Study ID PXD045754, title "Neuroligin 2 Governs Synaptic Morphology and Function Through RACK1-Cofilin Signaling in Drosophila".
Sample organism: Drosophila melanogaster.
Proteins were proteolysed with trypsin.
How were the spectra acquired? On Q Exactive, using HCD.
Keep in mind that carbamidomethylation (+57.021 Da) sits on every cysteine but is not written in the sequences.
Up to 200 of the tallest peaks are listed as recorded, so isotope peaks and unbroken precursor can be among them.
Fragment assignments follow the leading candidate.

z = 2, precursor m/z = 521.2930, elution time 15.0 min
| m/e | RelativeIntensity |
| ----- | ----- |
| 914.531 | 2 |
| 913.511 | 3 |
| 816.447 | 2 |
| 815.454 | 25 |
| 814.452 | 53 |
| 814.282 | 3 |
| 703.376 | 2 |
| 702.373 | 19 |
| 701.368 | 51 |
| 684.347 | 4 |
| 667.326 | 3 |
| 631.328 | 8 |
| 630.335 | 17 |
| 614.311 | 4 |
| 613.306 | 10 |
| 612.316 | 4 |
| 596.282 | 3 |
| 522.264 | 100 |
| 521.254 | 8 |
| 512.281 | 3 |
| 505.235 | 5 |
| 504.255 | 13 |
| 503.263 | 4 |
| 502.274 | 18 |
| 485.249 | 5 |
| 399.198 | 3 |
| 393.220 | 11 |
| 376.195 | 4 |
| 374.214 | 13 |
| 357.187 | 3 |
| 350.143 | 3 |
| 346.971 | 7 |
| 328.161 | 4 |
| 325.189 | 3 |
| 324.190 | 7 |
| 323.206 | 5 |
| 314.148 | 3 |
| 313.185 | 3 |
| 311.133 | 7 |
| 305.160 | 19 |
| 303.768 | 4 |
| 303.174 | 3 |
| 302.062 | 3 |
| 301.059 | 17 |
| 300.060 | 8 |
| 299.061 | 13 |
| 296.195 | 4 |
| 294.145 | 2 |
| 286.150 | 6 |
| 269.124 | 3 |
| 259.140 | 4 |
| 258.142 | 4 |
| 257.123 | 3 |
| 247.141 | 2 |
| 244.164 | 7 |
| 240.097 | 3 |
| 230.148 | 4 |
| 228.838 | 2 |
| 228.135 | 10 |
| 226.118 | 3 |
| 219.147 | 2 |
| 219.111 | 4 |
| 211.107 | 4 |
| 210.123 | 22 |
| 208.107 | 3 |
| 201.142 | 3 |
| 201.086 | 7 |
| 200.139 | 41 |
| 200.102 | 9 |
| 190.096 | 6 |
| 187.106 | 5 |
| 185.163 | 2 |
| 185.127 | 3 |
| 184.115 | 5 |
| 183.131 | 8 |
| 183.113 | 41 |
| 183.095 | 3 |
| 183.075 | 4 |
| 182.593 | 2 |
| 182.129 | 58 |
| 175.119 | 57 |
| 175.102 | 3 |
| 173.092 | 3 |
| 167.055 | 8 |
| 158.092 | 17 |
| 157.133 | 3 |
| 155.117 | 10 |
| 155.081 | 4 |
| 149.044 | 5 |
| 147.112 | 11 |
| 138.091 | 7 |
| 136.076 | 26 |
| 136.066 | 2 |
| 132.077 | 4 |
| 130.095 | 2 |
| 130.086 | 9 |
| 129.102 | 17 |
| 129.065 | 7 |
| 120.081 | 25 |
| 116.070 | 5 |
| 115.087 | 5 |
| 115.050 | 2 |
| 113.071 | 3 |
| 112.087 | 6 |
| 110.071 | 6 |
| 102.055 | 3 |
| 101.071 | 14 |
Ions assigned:
  101.071 a1
  112.087 immonium R-NH3
  157.133 internal-IA-CO
  158.092 y1-NH3
  175.119 y1
  185.127 internal-IA
  200.102 internal-AQ
  200.139 a2
  201.142 a2 13C
  210.123 b2-H2O
  211.107 b2-NH3
  228.135 b2
  257.123 internal-QQ
  286.150 y2-NH3
  303.174 y2
  313.185 internal-IAQ
  323.206 b3-H2O
  324.190 b3-NH3
  328.161 internal-AQQ
  357.187 y3-NH3
  374.214 y3
  399.198 internal-AQQA
  485.249 y4-NH3
  502.274 y4
  512.281 prec-H2O++
  613.306 y5-NH3
  614.311 y5-NH3 13C
  630.335 y5
  684.347 y6-NH3
  701.368 y6
  702.373 y6 13C
  703.376 y6 13C2
  814.452 y7
  815.454 y7 13C
  913.511 y8
Top hit: QVIAQQAQR, 0.99
PTMs: none | Formula: C43H76N16O14 | Monoisotopic mass: 1040.5727 Da | From protein: Translation initiation factor eIF2B subunit alpha (eIF2Balpha, Q9VAD4)